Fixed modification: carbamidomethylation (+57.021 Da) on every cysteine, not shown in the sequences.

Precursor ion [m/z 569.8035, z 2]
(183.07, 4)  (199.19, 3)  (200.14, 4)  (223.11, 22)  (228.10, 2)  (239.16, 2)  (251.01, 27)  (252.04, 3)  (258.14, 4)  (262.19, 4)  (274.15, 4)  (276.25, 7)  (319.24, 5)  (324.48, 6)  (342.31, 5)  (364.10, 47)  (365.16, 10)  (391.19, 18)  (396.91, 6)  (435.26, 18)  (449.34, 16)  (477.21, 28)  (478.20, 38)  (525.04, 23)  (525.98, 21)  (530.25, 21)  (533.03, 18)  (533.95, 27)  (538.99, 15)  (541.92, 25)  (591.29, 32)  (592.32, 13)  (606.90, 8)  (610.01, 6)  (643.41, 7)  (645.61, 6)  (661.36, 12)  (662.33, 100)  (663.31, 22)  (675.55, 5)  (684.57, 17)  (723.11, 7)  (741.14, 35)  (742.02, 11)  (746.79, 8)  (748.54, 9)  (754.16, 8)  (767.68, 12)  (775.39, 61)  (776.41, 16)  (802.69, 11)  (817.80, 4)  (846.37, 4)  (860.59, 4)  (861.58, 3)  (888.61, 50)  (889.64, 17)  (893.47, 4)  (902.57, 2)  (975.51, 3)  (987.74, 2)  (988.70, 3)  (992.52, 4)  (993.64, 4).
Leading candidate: SYLIAISDEK
Confidence: near certain, 99%
Other contenders: none
Modified residues: none
Elemental formula: C51H83N11O18
Error: +0.6 ppm
Intensity explained: 62%
Bonds covered: 8 of 9
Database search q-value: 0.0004
Observed mass: 1137.592 Da
Residues whose order the peaks leave open: S1-Y2
Marked peaks:
y2	276.25
y3	391.19
y4	478.20
y5	591.29
y6	662.33
y7	775.39
y8	888.61
b2	251.01
b3	364.10
b4	477.21
b6	661.36
b7	748.54
b9	992.52
y2-18	258.14
b5-18	530.25
b6-18	643.41
a2	223.11
a4	449.34
b3+i	365.16
y5+i	592.32
y6+i	663.31
y7+i	776.41
y8+i	889.64

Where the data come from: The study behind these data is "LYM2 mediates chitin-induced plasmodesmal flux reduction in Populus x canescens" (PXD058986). Sample species: Populus tremula x Populus alba. Protease used: trypsin. What were the spectra measured on? LTQ Orbitrap Velos. Fragment tolerance: 0.5 m/z.